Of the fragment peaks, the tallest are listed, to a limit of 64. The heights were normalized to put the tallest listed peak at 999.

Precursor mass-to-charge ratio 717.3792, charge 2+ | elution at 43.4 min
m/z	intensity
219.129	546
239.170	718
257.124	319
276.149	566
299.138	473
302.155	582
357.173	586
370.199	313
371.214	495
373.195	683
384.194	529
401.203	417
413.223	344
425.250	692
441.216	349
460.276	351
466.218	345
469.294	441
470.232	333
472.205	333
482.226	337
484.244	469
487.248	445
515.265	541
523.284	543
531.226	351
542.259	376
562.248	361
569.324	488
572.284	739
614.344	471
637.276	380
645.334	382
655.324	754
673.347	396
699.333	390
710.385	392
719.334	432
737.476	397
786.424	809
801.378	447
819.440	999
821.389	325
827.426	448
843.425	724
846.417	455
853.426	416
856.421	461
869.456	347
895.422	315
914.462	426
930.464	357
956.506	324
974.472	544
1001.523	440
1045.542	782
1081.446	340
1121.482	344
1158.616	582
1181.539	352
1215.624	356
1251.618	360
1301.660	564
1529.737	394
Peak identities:
- 219.129: y2 +SL
- 276.149: y3 +G
- 460.276: y5 +AL
- 302.155: b3 +LGM
- 614.344: b7
- 786.424: b9 +AT
- 843.425: b10 +G
- 974.472: b11 +M
- 1045.542: b12 +A
- 1158.616: b13 +L
- 1215.624: b14 +G
- 930.464: y11-H2O
- 1001.523: y12-H2O
- 956.506: b11-H2O
- 373.195: GMLA internal
Putative IDs:
* LGMLAGAATGMALGSL	confident
Mods: none; Chemical formula: C61H108N16O19S2; Mass error: +1.4 ppm; Explained intensity: 27%; Bond coverage: 8 of 15; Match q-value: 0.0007; From protein: Pleckstrin homology domain-containing family B member 2 (PLEKHB2, Q96CS7); Position in protein: 203-218; Protein's organism: Homo sapiens; Observed mass: 1432.744 Da

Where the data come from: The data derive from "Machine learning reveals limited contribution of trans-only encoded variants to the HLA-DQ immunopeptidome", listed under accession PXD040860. This one is from Homo sapiens. Conditions of this sample: run type: fraction series; strain: IHW09013; material: HLA-homozygous B lymphoblastoid cells; medium: RPMI with 15% fetal bovine serum and sodium pyruvate; extract: HLA-DQ-bound peptides (SPVL3 antibody affinity eluate); fraction: RP-HPLC fraction 26. No protease digestion was performed before the peptides were measured. MS used: TripleTOF 5600.